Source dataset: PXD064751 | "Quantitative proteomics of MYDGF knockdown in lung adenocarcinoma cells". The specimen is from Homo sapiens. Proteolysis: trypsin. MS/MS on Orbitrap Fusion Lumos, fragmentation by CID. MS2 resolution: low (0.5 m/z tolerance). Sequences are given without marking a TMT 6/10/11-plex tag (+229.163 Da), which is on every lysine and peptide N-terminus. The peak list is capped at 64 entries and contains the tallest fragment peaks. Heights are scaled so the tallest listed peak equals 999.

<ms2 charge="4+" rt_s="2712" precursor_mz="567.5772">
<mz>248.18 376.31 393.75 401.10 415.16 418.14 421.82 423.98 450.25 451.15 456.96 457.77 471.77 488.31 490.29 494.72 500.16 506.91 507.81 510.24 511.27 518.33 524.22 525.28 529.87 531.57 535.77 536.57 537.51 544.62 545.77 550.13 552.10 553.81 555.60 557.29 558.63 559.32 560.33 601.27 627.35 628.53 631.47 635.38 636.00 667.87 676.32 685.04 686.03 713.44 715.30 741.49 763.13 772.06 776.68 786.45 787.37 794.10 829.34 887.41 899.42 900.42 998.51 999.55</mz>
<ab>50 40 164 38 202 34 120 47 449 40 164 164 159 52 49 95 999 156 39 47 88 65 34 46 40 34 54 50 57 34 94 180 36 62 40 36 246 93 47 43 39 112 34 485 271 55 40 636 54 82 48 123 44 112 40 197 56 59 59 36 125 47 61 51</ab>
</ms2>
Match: EEINALVQELGFYRK (prob. 0.99)
Modified residues: only the fixed ones
Calculated mass: 2266.2727 Da
Error: +3.1 ppm
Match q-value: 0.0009
Protein match: Selenoprotein M (SELENOM, Q8WWX9)
Residues whose order the peaks leave open: E1-E2, Q8-E9, L10-G11, F12-R14
Annotation: 376.31 is y1, 393.75 is b5(2+), 421.82 is y4(2+), 450.25 is y5(2+) or b6(2+), 456.96 is y9(3+), 488.31 is b2, 494.72 is y10(3+), 500.16 is b7(2+), 506.91 is y6(2+), 601.27 is b3, 628.53 is b9(2+), 635.38 is y8(2+), 685.04 is y9(2+) or b10(2+), 713.44 is b11(2+), 715.30 is b4, 741.49 is y10(2+), 786.45 is b5, 787.37 is b5 isotope, 899.42 is y5 or b6, 998.51 is b7